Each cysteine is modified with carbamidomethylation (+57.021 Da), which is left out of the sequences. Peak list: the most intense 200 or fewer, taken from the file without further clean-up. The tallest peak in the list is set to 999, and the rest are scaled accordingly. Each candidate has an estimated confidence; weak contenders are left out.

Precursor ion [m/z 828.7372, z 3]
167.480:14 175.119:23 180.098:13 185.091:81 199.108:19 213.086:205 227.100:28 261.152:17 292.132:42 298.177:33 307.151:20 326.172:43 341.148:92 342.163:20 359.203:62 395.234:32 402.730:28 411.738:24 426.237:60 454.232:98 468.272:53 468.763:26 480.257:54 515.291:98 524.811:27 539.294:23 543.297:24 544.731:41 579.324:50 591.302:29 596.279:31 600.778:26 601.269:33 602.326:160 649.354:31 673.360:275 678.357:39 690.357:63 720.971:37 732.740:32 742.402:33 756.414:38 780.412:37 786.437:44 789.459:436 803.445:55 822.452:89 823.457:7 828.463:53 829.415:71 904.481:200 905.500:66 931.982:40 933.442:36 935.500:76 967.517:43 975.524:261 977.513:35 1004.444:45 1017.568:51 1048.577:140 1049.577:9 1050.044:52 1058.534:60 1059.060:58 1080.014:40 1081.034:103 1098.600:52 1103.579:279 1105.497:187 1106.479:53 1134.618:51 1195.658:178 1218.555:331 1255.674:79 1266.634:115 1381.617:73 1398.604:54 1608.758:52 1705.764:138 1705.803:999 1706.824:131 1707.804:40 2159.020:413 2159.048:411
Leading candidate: TASYM[Oxidation]HGNLNLYQADPLVAFSR (prob. 0.90)
Monoisotopic mass: 2483.1903 Da
Mass error: -0.2 ppm
Bonds covered: 8 of 21
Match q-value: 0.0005
Organism: Drosophila melanogaster
Fragment assignments:
* 175.119 = y1
* 326.172 = DPL internal
* 395.234 = y7(2+)
* 480.257 = y4
* 544.731 = b10-17(2+)
* 579.324 = y5
* 600.778 = b11-18(2+)
* 601.269 = b11-17(2+)
* 789.459 = y7
* 904.481 = y8
* 975.524 = y9
* 1103.579 = y10
* 1218.555 = b11
* 1266.634 = y11
* 1381.617 = b12
* 2159.048 = b20-64

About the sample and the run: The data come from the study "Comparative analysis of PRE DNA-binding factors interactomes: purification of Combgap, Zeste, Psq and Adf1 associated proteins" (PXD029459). The sample material stems from Drosophila melanogaster. Sample details: strain: S2 cells; material: nuclear extract; extract: immunoprecipitation eluate. Digest: trypsin. Measured on Orbitrap Fusion Lumos.